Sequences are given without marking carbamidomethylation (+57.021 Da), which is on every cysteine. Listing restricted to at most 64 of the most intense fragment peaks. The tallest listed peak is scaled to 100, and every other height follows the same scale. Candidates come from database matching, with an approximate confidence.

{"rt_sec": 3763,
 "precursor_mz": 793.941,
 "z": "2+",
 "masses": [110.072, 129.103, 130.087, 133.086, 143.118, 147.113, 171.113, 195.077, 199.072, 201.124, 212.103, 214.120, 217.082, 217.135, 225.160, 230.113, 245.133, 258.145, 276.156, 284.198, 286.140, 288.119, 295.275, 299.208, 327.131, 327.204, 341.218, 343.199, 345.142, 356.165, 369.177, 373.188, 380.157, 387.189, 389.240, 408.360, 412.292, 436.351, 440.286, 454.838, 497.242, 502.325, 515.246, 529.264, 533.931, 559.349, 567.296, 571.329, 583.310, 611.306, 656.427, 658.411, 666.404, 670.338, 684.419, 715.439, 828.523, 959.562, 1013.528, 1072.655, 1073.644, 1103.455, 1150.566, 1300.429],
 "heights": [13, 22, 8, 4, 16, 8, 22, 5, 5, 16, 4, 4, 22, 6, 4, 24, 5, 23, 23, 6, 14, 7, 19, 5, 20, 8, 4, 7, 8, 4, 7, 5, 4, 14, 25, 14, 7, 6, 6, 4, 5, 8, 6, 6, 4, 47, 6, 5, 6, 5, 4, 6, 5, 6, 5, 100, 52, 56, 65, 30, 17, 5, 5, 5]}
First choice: VADTQLMLGVGLIEK, 90%
Calculated mass: 1585.8749 Da
Taxon: Homo sapiens
Observed mass: 1585.867 Da
Order not shown by the fragments: V1-A2
Identified fragments: y1-H2O = 129.103, y1-NH3 = 130.087, a2 = 143.118, y1 = 147.113, b2 = 171.113, internal DT-H2O = 199.072, internal TQ-H2O = 212.103, internal GVG = 214.120, internal DT = 217.082, internal LM-CO = 217.135, internal TQ = 230.113, internal LM = 245.133, a3 = 258.145, y2 = 276.156, internal GLI = 284.198, b3 = 286.140, internal ADT = 288.119, internal DTQ-H2O = 327.131, internal LGVG = 327.204, internal TQL = 343.199, internal DTQ = 345.142, b4-H2O = 369.177, internal QLM = 373.188, b4 = 387.189, y3 = 389.240, b5-H2O = 497.242, y4 = 502.325, b5 = 515.246, y5 = 559.349, b6-NH3 = 611.306, y6 = 658.411, y7 = 715.439, y8 = 828.523, y9 = 959.562, y10 = 1072.655

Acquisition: Biological source: Homo sapiens. MS2 fragmentation method: HCD.